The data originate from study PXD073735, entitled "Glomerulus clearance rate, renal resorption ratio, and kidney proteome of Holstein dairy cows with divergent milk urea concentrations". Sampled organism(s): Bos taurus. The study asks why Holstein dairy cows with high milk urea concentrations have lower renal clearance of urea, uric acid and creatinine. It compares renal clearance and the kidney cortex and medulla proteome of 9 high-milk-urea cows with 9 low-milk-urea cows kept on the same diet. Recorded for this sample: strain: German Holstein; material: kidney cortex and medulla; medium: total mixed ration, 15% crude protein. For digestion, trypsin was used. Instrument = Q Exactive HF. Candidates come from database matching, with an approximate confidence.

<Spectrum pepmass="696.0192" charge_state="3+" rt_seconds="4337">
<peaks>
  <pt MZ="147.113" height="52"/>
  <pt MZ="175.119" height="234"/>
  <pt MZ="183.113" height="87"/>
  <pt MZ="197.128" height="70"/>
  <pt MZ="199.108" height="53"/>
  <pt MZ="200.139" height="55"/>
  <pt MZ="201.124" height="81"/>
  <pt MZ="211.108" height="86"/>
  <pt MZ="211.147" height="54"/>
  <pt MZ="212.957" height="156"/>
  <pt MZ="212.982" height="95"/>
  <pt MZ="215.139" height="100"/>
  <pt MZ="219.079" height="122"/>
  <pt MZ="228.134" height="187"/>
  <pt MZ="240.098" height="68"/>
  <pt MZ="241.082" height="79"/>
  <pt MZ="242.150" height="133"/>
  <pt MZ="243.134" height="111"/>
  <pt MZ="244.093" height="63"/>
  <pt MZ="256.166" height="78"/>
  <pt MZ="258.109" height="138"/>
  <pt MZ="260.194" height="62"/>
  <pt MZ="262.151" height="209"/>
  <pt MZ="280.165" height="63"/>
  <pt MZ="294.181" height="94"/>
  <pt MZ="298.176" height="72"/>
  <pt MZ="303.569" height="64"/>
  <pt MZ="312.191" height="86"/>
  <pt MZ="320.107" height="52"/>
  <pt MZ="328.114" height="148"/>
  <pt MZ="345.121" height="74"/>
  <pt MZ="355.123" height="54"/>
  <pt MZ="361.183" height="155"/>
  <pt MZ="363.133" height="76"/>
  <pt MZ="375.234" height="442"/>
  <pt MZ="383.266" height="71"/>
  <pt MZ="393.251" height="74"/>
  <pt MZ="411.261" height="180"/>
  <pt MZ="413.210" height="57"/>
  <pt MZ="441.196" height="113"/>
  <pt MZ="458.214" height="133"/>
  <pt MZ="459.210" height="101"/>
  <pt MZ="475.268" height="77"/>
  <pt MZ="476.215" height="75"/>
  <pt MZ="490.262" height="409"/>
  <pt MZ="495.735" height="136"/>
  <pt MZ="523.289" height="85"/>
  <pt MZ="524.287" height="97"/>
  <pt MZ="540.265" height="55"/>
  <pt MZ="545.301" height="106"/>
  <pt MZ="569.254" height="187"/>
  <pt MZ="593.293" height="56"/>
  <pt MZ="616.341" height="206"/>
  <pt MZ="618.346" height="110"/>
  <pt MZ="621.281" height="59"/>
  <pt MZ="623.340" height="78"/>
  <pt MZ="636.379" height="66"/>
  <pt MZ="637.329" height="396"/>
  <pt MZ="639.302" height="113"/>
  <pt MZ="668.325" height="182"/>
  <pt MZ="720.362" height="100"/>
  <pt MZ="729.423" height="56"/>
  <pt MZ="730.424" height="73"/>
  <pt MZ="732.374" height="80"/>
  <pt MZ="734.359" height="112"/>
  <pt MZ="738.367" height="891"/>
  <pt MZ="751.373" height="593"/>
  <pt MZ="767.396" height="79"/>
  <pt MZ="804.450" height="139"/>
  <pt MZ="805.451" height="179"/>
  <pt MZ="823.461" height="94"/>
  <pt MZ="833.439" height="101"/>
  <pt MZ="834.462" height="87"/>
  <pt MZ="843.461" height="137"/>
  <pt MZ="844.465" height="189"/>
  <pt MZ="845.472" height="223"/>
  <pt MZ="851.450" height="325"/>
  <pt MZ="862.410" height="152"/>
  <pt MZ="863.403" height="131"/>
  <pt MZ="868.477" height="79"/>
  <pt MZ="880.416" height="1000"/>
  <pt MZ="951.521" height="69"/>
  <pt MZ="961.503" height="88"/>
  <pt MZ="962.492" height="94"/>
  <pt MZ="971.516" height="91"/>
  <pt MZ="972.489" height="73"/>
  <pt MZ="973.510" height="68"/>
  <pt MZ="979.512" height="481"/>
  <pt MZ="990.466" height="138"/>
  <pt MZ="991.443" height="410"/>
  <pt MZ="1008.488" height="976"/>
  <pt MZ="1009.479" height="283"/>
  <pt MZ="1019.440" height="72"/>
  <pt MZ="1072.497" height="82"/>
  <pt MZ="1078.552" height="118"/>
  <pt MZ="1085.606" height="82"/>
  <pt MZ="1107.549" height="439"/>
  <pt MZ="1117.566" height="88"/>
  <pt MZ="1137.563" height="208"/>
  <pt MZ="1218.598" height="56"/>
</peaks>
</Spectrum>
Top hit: VPTLPDDIQVQENFDLSR (secure, 99%)
PTMs: none
Mass error: -1.0 ppm
Intensity explained: 59%
Cleavages seen: 14 of 17
Measured neutral mass: 2085.036 Da
Order taken from the database: V1-P2, P5-D6, V10-Q11
Ion assignments: {"175.119": "y1", "183.113": "internal-LS-H2O", "197.128": "b2", "199.108": "internal-PT", "200.139": "internal-QV-CO", "201.124": "internal-LS", "215.139": "internal-TL", "228.134": "internal-QV", "240.098": "internal-QE-H2O", "242.150": "internal-IQ", "244.093": "internal-EN", "258.109": "internal-QE", "262.151": "y2", "280.165": "b3-H2O", "294.181": "internal-PTL-H2O", "298.176": "b3", "312.191": "internal-PTL", "328.114": "internal-PDD", "375.234": "y3", "383.266": "a4", "393.251": "b4-H2O", "411.261": "b4", "441.196": "internal-LPDD", "490.262": "y4", "495.735": "y8-H2O^2", "569.254": "internal-PDDIQ", "623.340": "b6", "637.329": "y5", "639.302": "internal-PTLPDD", "668.325": "internal-PDDIQV", "720.362": "b7-H2O", "738.367": "b7", "751.373": "y6", "823.461": "a8", "833.439": "b8-H2O", "851.450": "b8", "862.410": "y7-H2O", "880.416": "y7", "951.521": "a9", "961.503": "b9-H2O", "979.512": "b9", "990.466": "y8-H2O", "991.443": "y8-NH3", "1107.549": "y9"}